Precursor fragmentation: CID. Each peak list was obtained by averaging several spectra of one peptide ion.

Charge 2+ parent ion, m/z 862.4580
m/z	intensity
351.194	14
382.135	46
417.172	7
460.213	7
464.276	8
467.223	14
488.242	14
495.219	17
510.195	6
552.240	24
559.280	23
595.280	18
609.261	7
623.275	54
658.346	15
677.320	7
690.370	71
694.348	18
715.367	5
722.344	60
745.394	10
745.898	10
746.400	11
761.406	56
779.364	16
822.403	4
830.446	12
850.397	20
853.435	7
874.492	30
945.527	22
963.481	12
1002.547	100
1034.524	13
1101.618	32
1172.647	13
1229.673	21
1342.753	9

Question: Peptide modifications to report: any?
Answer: Yes, the peptide bears oxidation on M3.

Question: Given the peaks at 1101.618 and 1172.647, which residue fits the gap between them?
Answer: Between the peaks lies a gap of 71.029, matching alanine (A), for which the residue mass is 71.037.

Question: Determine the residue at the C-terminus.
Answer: Lysine, written K.

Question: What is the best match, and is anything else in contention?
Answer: YAM[Oxidation]LGAVGAIAPEIFGK 99%

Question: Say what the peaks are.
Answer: 351.194 [y3], 382.135 [b3], 464.276 [y4], 467.223 [a4], 488.242 [b5-CH4SO], 495.219 [b4], 552.240 [b5], 559.280 [b6-CH4SO], 595.280 [a6], 623.275 [b6], 658.346 [b7-CH4SO], 690.370 [y6], 694.348 [a7], 715.367 [b8-CH4SO], 722.344 [b7], 745.394 [y15++], 745.898 [y15++ M+1], 746.400 [y15++ M+2], 761.406 [y7], 779.364 [b8], 822.403 [a9], 830.446 [p-CH4SO++], 850.397 [b9], 853.435 [p-H2O++], 874.492 [y8], 945.527 [y9], 963.481 [b10], 1002.547 [y10], 1034.524 [b11], 1101.618 [y11], 1172.647 [y12], 1229.673 [y13], 1342.753 [y14]